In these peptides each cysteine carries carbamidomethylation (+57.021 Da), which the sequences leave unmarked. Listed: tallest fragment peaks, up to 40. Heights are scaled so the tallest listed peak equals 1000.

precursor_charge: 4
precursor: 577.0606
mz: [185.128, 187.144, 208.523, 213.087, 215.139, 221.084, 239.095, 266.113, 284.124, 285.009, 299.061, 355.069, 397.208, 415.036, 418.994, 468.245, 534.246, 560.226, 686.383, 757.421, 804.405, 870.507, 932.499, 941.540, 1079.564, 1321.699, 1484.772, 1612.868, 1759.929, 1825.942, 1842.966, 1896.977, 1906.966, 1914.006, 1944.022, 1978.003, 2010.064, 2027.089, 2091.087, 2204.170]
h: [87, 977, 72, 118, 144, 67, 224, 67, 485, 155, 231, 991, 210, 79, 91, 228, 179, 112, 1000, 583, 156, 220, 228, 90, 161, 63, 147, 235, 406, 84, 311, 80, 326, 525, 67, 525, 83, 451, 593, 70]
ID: TLLAM(ox)FKYNKFKCRILNE [0.99]
Modified residues: oxidation on M5; Formula: C105H169N27O27S2; Calculated mass: 2304.2123 Da; Mass error: +0.4 ppm; Matched intensity: 49%; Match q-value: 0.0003; Observed mass: 2304.213 Da; Residues the ladder does not order: N9-K10, C13-E18
Ions assigned: 185.128 (int LA) | 187.144 (a2) | 215.139 (b2) | 804.405 (y6) | 932.499 (y7) | 1079.564 (y8) | 1321.699 (y10) | 1484.772 (y11) | 1612.868 (y12) | 1759.929 (y13) | 1842.966 (y14-CH4SO) | 1906.966 (y14) | 1914.006 (b15-NH3) | 1978.003 (y15) | 2027.089 (b16-NH3) | 2091.087 (y16) | 2204.170 (y17)

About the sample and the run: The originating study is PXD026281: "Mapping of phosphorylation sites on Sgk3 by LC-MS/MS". Species sampled: Homo sapiens. Sample details: strain: HEK 293T cells (expression host); material: purified recombinant Sgk3 protein; extract: GluC digest. Peptides were produced with Glu-C as the protease. Recorded on Q Exactive. Charge deconvolution was applied to those fragments whose charge was readable.